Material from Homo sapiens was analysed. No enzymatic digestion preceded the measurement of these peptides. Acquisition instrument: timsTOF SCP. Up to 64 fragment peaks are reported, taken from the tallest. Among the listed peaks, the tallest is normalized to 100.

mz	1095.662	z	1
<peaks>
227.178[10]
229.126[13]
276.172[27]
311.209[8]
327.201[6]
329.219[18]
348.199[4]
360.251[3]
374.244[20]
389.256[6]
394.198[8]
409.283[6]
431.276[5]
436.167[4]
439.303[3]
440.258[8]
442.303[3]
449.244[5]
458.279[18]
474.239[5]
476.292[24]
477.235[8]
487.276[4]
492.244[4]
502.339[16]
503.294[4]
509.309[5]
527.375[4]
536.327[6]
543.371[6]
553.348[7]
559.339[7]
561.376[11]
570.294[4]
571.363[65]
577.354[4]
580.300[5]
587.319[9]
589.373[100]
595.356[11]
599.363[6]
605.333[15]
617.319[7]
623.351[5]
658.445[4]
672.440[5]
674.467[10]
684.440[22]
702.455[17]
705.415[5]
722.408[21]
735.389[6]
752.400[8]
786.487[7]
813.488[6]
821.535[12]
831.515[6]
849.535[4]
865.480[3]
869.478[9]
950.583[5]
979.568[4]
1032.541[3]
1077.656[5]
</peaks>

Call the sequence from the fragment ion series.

Precursor neutral mass is 1094.655 Da (m/z 1095.662, charge state 1+).

y ions: C-terminus first, starting mass water plus a proton (19.018):
y(n) 394.198: +375.180 = a gap, not read here
y(n) 722.408: +328.210 = a gap, not read here
y(n) 869.478: +147.070 = F
From the final y ion to the whole peptide (MH+): 226.18 = maybe L/I + L/I

b ladder as read from the N-terminus, with a proton (1.007) as the base:
b2 227.178: +226.171 = maybe L/I + L/I
b3 374.244: +147.066 = F
b4 502.339: +128.095 = K
b5 589.373: +87.034 = S
b6 702.455: +113.082 = L/I
From the last b ion to the whole peptide (MH+, less water): 375.20 = a gap, not read here

What the steps support is [226.171]FKSL[375.180]; they leave the rest open. I and L are not distinguished.

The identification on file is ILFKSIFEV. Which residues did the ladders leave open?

Gap 226.171 -> IL (226.168)
Gap 375.180 -> FEV (375.179)
The peptide's calculated mass is 1094.638 Da.

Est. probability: 0.99
Fragment matches: 394.198 y3 | 722.408 y6 | 869.478 y7 | 227.178 b2 | 374.244 b3 | 502.339 b4 | 589.373 b5 | 702.455 b6 | 571.363 b5-18 | 684.440 b6-18 | 831.515 b7-18 | 561.376 a5 | 674.467 a6 | 276.172 int(FK) | 311.209 int(KSI-18) | 329.219 int(KSI) | 389.256 int(LFK) | 476.292 int(LFKS) | 477.235 int(SIFE)